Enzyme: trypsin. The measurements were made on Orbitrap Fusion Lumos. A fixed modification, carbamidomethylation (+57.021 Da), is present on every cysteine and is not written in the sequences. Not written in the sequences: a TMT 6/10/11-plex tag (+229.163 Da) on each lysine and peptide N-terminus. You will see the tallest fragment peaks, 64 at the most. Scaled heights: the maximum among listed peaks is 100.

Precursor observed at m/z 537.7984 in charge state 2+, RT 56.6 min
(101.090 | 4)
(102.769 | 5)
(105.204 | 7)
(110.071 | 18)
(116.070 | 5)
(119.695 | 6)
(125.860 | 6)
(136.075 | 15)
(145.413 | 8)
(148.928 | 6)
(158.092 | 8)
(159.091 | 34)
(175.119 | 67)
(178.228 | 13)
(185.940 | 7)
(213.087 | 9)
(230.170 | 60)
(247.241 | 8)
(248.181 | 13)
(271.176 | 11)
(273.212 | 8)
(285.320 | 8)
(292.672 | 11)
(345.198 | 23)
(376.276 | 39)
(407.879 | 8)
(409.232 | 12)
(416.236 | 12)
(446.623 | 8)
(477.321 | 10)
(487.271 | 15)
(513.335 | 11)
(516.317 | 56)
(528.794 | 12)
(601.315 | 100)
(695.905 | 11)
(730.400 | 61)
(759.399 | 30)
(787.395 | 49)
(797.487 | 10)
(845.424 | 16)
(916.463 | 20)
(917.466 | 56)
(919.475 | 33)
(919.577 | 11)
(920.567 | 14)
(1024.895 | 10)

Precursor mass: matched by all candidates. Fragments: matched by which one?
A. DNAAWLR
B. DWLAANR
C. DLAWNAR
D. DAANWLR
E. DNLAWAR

Answer: D (DAANWLR). Series b and y, matched ions: 5 for A, 3 for B, 3 for C, 7 for D and 3 for E.

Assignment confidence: near certain
Peak assignments: 158.092 y(1)-NH3, 159.091 immonium W, 175.119 y(1), 230.170 whole tag, 271.176 y(2)-NH3, 345.198 b(1), 416.236 b(2), 487.271 b(3), 528.794 precursor-H2O++, 601.315 b(4), 730.400 y(6), 759.399 a(5), 787.395 b(5)